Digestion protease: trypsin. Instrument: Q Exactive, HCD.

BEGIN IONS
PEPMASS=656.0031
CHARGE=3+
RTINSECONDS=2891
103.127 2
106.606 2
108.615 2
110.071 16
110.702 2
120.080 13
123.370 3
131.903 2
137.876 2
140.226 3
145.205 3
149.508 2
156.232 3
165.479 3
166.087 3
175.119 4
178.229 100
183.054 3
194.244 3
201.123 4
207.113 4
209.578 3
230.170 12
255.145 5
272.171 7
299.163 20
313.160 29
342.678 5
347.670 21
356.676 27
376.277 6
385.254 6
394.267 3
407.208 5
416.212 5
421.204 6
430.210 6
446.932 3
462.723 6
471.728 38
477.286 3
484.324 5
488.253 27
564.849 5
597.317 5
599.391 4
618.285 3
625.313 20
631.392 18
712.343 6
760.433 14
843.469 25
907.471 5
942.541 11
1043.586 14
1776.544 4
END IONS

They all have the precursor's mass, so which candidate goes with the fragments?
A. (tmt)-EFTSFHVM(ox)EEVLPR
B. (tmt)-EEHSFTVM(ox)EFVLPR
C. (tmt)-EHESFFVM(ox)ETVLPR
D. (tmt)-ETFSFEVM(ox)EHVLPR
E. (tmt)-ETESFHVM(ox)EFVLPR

Choice B, (tmt)-EEHSFTVM(ox)EFVLPR.

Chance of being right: 99%
Annotation:
* 471.728 = b6-18^2
* 313.160 = b3^2
* 356.676 = b4^2
* 488.253 = b2
* 843.469 = y7-64
* 347.670 = b4-18^2
* 625.313 = b3
* 631.392 = y5
* 110.071 = immonium H
* 1043.586 = y9-64
* 760.433 = y6
* 120.080 = immonium F
* 230.170 = tag ion
* 942.541 = y8-64
* 272.171 = y2
* 712.343 = b4
* 385.254 = y3
* 430.210 = b5^2
* 421.204 = b5-18^2
* 597.317 = a3
* 255.145 = y2-17
* 484.324 = y4
* 907.471 = y7
* 201.123 = int TV
* 175.119 = y1